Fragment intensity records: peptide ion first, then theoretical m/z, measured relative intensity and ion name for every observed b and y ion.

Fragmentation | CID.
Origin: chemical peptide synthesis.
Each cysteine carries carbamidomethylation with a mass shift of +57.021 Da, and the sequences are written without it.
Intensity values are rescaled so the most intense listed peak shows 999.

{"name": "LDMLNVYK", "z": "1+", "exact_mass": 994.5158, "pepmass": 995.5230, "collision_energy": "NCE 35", "peak_list": [[310.176, 39, "y2"], [360.159, 51, "b3"], [409.245, 68, "y3"], [473.243, 32, "b4"], [523.287, 147, "y4"], [587.286, 98, "b5"], [636.372, 66, "y5"], [686.354, 291, "b6"], [767.412, 999, "y6"], [849.417, 147, "b7"], [882.439, 26, "y7"]]}

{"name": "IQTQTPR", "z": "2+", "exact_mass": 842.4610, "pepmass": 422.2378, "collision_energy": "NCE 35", "peak_list": [[175.119, 8, "y1"], [242.150, 415, "b2"], [272.172, 73, "y2"], [301.666, 7, "y5++"], [343.198, 62, "b3"], [365.696, 75, "y6++"], [373.219, 70, "y3"], [471.256, 20, "b4"], [501.278, 83, "y4"], [572.304, 28, "b5"], [602.326, 999, "y5"], [669.357, 3, "b6"], [730.384, 25, "y6"]]}

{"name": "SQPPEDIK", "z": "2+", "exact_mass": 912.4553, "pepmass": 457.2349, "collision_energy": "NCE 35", "peak_list": [[147.113, 6, "y1"], [216.098, 393, "b2"], [260.197, 28, "y2"], [301.163, 13, "y5++"], [313.151, 4, "b3"], [349.690, 140, "y6++"], [375.224, 5, "y3"], [410.203, 2, "b4"], [413.719, 7, "y7++"], [504.266, 1, "y4"], [539.246, 2, "b5"], [601.319, 13, "y5"], [654.273, 29, "b6"], [698.372, 999, "y6"], [767.357, 20, "b7"], [826.430, 1, "y7"]]}

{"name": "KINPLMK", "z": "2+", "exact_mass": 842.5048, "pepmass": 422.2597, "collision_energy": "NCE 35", "peak_list": [[147.113, 204, "y1"], [227.145, 88, "b4++"], [242.186, 143, "b2"], [278.153, 102, "y2"], [301.670, 16, "y5++"], [349.207, 34, "b6++"], [356.229, 54, "b3"], [358.212, 65, "y6++"], [391.237, 58, "y3"], [453.282, 15, "b4"], [488.290, 222, "y4"], [566.366, 102, "b5"], [602.333, 999, "y5"], [697.407, 333, "b6"], [715.417, 608, "y6"]]}

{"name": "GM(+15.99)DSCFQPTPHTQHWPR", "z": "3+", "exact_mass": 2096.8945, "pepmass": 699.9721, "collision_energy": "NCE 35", "peak_list": [[205.064, 14, "b2"], [272.172, 31, "y2"], [298.159, 13, "y4++"], [320.091, 32, "b3"], [362.188, 9, "y5++"], [407.123, 42, "b4"], [412.712, 13, "y6++"], [458.251, 60, "y3"], [481.241, 3, "y7++"], [529.768, 133, "y8++"], [567.154, 38, "b5"], [580.291, 50, "y9++"], [595.310, 46, "y4"], [628.818, 804, "y10++"], [714.222, 24, "b6"], [723.369, 14, "y5"], [752.303, 35, "b13++"], [766.381, 271, "y12++"], [820.833, 37, "b14++"], [824.416, 92, "y6"], [842.281, 130, "b7"], [846.397, 300, "y13++"], [889.913, 429, "y14++"], [913.872, 45, "b15++"], [947.426, 999, "y15++"], [961.475, 12, "y7"], [962.399, 9, "b16++"], [1040.381, 54, "b9"], [1058.528, 9, "y8"], [1137.434, 8, "b10"], [1159.576, 3, "y9"], [1256.628, 4, "y10"], [1274.493, 3, "b11"], [1375.541, 1, "b12"]]}

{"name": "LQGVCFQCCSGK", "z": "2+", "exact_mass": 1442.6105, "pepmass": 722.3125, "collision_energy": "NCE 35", "peak_list": [[242.150, 86, "b2"], [291.166, 30, "y3"], [299.171, 73, "b3"], [370.147, 71, "y6++"], [398.240, 46, "b4"], [451.197, 69, "y4"], [523.696, 76, "y8++"], [558.270, 60, "b5"], [601.741, 164, "y10++"], [611.228, 124, "y5"], [665.771, 164, "y11++"], [705.339, 419, "b6"], [739.286, 142, "y6"], [833.397, 96, "b7"], [886.355, 249, "y7"], [993.428, 9, "b8"], [1046.385, 999, "y8"], [1145.454, 71, "y9"], [1153.459, 36, "b9"], [1202.475, 824, "y10"], [1240.491, 36, "b10"], [1297.512, 97, "b11"]]}

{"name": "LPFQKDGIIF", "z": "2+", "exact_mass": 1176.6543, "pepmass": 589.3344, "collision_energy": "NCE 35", "peak_list": [[166.086, 9, "y1"], [211.144, 46, "b2"], [279.170, 164, "y2"], [307.687, 1, "b5++"], [358.213, 33, "b3"], [365.200, 9, "b6++"], [392.254, 3, "y3"], [393.711, 8, "b7++"], [410.732, 3, "y7++"], [449.276, 16, "y4"], [450.253, 185, "b8++"], [484.266, 204, "y8++"], [486.271, 73, "b4"], [506.795, 416, "b9++"], [532.792, 999, "y9++"], [564.303, 2, "y5"], [614.366, 84, "b5"], [692.398, 112, "y6"], [729.393, 46, "b6"], [786.414, 58, "b7"], [820.456, 94, "y7"], [899.499, 452, "b8"], [967.525, 227, "y8"], [1012.583, 144, "b9"], [1064.578, 35, "y9"]]}

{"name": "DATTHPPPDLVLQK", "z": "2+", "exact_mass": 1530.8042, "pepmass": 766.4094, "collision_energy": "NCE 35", "peak_list": [[275.171, 11, "y2"], [288.119, 3, "b3"], [388.255, 32, "y3"], [389.167, 10, "b4"], [409.196, 3, "b8++"], [455.274, 13, "y8++"], [487.324, 13, "y4"], [503.800, 64, "y9++"], [523.251, 21, "b10++"], [526.226, 213, "b5"], [572.330, 49, "y10++"], [572.785, 56, "b11++"], [600.408, 119, "y5"], [623.278, 48, "b6"], [629.327, 9, "b12++"], [673.377, 21, "y12++"], [693.357, 14, "b13++"], [708.896, 126, "y13++"], [715.435, 11, "y6"], [720.331, 9, "b7"], [812.488, 34, "y7"], [817.384, 7, "b8"], [909.540, 118, "y8"], [932.411, 101, "b9"], [1006.593, 999, "y9"], [1045.495, 50, "b10"], [1143.652, 30, "y10"], [1144.563, 101, "b11"], [1244.700, 3, "y11"], [1257.647, 63, "b12"], [1345.747, 1, "y12"], [1385.706, 38, "b13"]]}

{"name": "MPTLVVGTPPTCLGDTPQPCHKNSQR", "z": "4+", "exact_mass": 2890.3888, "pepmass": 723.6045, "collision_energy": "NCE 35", "peak_list": [[211.454, 4, "y5+++"], [229.101, 6, "b2"], [257.140, 3, "y6+++"], [303.178, 6, "y2"], [310.484, 5, "y7+++"], [330.148, 9, "b3"], [385.207, 10, "y6++"], [385.521, 10, "y9+++"], [390.210, 10, "y3"], [417.872, 19, "y10+++"], [443.232, 24, "b4"], [451.554, 17, "y11+++"], [465.222, 11, "y7++"], [504.252, 12, "y4"], [508.904, 22, "y13+++"], [513.749, 23, "y8++"], [542.301, 111, "b5"], [546.599, 54, "y14+++"], [599.942, 29, "y15+++"], [626.304, 270, "y10++"], [632.347, 33, "y5"], [633.625, 23, "y16+++"], [641.369, 125, "b6"], [676.828, 176, "y11++"], [698.391, 999, "b7"], [732.009, 30, "y19+++"], [734.341, 98, "y12++"], [762.852, 695, "y13++"], [769.406, 24, "y6"], [784.039, 69, "y21+++"], [796.722, 11, "b22+++"], [799.438, 189, "b8"], [817.062, 62, "y22+++"], [819.394, 219, "y14++"], [888.439, 40, "y24+++"], [896.491, 23, "b9"], [899.410, 106, "y15++"], [906.433, 21, "b25+++"], [920.790, 39, "y25+++"], [929.437, 10, "y7"], [949.933, 33, "y16++"], [993.544, 23, "b10"], [998.460, 118, "y17++"], [1026.490, 24, "y8"], [1046.986, 31, "y18++"], [1094.591, 20, "b11"], [1097.510, 4, "y19++"], [1126.021, 5, "y20++"], [1130.532, 2, "b21++"], [1154.548, 4, "y9"], [1175.555, 4, "y21++"], [1194.579, 1, "b22++"], [1251.601, 5, "b23++"], [1251.601, 5, "y10"], [1254.622, 21, "b12"], [1281.631, 3, "y23++"], [1352.649, 1, "y11"], [1367.706, 2, "b13"], [1424.728, 1, "b14"], [1467.676, 1, "y12"], [1539.755, 4, "b15"], [1640.802, 2, "b16"]]}

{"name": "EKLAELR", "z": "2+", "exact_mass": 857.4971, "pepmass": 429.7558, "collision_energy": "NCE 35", "peak_list": [[175.119, 74, "y1"], [221.637, 2, "b4++"], [244.645, 6, "y4++"], [258.145, 61, "b2"], [286.158, 3, "b5++"], [288.203, 592, "y2"], [301.187, 19, "y5++"], [365.235, 221, "y6++"], [371.229, 147, "b3"], [417.246, 239, "y3"], [442.266, 27, "b4"], [488.283, 546, "y4"], [571.309, 134, "b5"], [601.367, 999, "y5"], [684.393, 19, "b6"], [729.462, 4, "y6"]]}